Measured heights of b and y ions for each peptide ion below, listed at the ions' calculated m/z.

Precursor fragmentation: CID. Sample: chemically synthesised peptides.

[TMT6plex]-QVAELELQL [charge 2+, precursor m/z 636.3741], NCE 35
260.16 <160> [y2]
358.23 <25> [b1]
373.24 <111> [y3]
457.30 <49> [b2]
502.29 <99> [y4]
528.33 <86> [b3]
615.37 <136> [y5]
657.38 <185> [b4]
744.41 <37> [y6]
770.46 <259> [b5]
815.45 <25> [y7]
899.50 <999> [b6]
914.52 <37> [y8]
1012.59 <468> [b7]

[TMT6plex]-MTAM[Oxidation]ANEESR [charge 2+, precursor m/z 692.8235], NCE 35
262.15 <999> [y2]
994.45 <500> [b7]
1024.44 <500> [y9]
1123.50 <999> [b8]

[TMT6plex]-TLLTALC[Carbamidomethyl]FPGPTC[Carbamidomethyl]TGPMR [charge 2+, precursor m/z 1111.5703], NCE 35
331.22 <70> [b1]
403.21 <20> [y3]
444.30 <190> [b2]
460.23 <40> [y4]
557.39 <280> [b3]
561.28 <20> [y5]
658.43 <220> [b4]
721.31 <100> [y6]
729.47 <380> [b5]
822.36 <10> [y7]
833.38 <30> [y15(2+)]
842.55 <460> [b6]
919.41 <130> [y8]
976.43 <130> [y9]
1002.59 <380> [b7]
1073.49 <999> [y10]
1149.65 <280> [b8]
1220.56 <290> [y11]
1246.71 <30> [b9]
1303.73 <40> [b10]
1380.59 <410> [y12]
1400.78 <30> [b11]
1493.67 <270> [y13]
1501.83 <60> [b12]
1564.71 <160> [y14]
1665.75 <220> [y15]
1762.91 <10> [b14]
1778.84 <80> [y16]
1891.92 <40> [y17]

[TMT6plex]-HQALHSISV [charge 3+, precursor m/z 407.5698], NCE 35
118.09 <26> [y1]
205.12 <467> [y2]
248.15 <130> [b2(2+)]
283.67 <78> [b3(2+)]
318.20 <13> [y3]
328.19 <26> [y6(2+)]
340.21 <91> [b4(2+)]
363.71 <104> [y7(2+)]
367.23 <143> [b1]
427.74 <91> [y8(2+)]
452.25 <428> [b6(2+)]
495.29 <195> [b2]
508.80 <726> [b7(2+)]
542.29 <26> [y5]
552.31 <999> [b8(2+)]
566.32 <39> [b3]
655.38 <26> [y6]
679.41 <52> [b4]
726.41 <26> [y7]

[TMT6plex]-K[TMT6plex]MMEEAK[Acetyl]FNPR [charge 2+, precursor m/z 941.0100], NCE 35
272.17 <30> [y2]
352.20 <30> [y5(2+)]
386.21 <60> [y3]
387.72 <10> [y6(2+)]
452.24 <10> [y7(2+)]
533.28 <90> [y4]
554.30 <130> [b5(2+)]
587.43 <669> [b1]
589.82 <100> [b6(2+)]
647.80 <50> [y10(2+)]
674.87 <609> [b7(2+)]
703.39 <80> [y5]
718.47 <220> [b2]
748.41 <330> [b8(2+)]
774.43 <899> [y6]
805.43 <999> [b9(2+)]
849.51 <230> [b3]
853.95 <290> [b10(2+)]
903.47 <629> [y7]
978.55 <529> [b4]
1032.51 <230> [y8]
1107.59 <579> [b5]
1163.55 <270> [y9]
1178.63 <240> [b6]
1294.59 <639> [y10]
1348.74 <270> [b7]
1495.81 <240> [b8]
1609.85 <330> [b9]
1706.90 <120> [b10]

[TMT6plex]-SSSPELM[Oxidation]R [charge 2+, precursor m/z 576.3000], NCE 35
175.12 <100> [y1]
317.20 <80> [b1]
322.15 <20> [y2]
404.23 <70> [b2]
418.20 <40> [y7(2+)]
435.24 <400> [y3]
491.27 <160> [b3]
564.28 <60> [y4]
588.32 <10> [b4]
661.33 <80> [y5]
717.36 <999> [b5]
748.37 <60> [y6]
830.45 <310> [b6]
835.40 <80> [y7]
977.48 <190> [b7]

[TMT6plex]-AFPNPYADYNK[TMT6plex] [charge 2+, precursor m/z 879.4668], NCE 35
301.21 <200> [b1]
376.28 <90> [y1]
420.23 <160> [y5(2+)]
448.28 <470> [b2]
490.32 <80> [y2]
545.33 <10> [b3]
550.28 <40> [y7(2+)]
607.31 <10> [y8(2+)]
653.38 <719> [y3]
655.83 <20> [y9(2+)]
659.37 <270> [b4]
729.37 <140> [y10(2+)]
756.42 <20> [b5]
768.41 <170> [y4]
839.45 <150> [y5]
919.49 <90> [b6]
990.52 <80> [b7]
1002.51 <40> [y6]
1099.56 <470> [y7]
1105.55 <619> [b8]
1213.61 <70> [y8]
1268.61 <50> [b9]
1310.66 <999> [y9]
1382.66 <80> [b10]
1457.73 <160> [y10]

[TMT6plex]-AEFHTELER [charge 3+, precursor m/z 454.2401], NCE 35
175.12 <140> [y1]
301.21 <30> [b1]
304.16 <30> [y2]
324.17 <60> [y5(2+)]
357.69 <450> [b4(2+)]
392.70 <130> [y6(2+)]
408.22 <180> [b5(2+)]
417.25 <240> [y3]
430.25 <999> [b2]
466.24 <330> [y7(2+)]
472.74 <190> [b6(2+)]
529.28 <90> [b7(2+)]
530.76 <20> [y8(2+)]
546.29 <260> [y4]
577.32 <420> [b3]
593.80 <290> [b8(2+)]
647.34 <629> [y5]
714.38 <40> [b4]

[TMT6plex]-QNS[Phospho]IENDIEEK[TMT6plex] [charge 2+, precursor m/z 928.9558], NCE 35
358.23 <150> [b1]
376.28 <400> [y1]
431.74 <20> [y5(2+)]
472.27 <160> [b2]
488.76 <20> [y6(2+)]
505.32 <320> [y2]
609.82 <80> [y8(2+)]
634.36 <230> [y3]
639.27 <40> [b3]
747.45 <999> [y4]
750.35 <20> [y10(2+)]
752.35 <20> [b4]
862.47 <370> [y5]
881.40 <739> [b5]
976.51 <490> [y6]
995.44 <130> [b6]
1105.56 <410> [y7]
1110.47 <440> [b7]
1218.64 <619> [y8]
1223.55 <110> [b8]
1352.59 <130> [b9]
1385.64 <60> [y9]
1481.64 <130> [b10]
1499.68 <70> [y10]

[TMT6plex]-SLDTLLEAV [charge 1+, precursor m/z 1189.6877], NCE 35
430.29 <20> [b2]
545.31 <270> [b3]
646.36 <140> [b4]
759.45 <360> [b5]
760.41 <10> [y7]
872.53 <490> [b6]
873.49 <20> [y8]
1001.57 <999> [b7]
1072.61 <749> [b8]

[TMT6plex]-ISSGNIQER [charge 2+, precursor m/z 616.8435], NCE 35
175.12 <50> [y1]
304.16 <40> [y2]
343.25 <330> [b1]
402.20 <20> [y7(2+)]
430.29 <150> [b2]
432.22 <50> [y3]
517.32 <100> [b3]
545.30 <60> [y4]
574.34 <80> [b4]
659.35 <30> [y5]
688.38 <500> [b5]
716.37 <140> [y6]
801.47 <450> [b6]
803.40 <210> [y7]
890.43 <999> [y8]
929.53 <300> [b7]
1058.57 <460> [b8]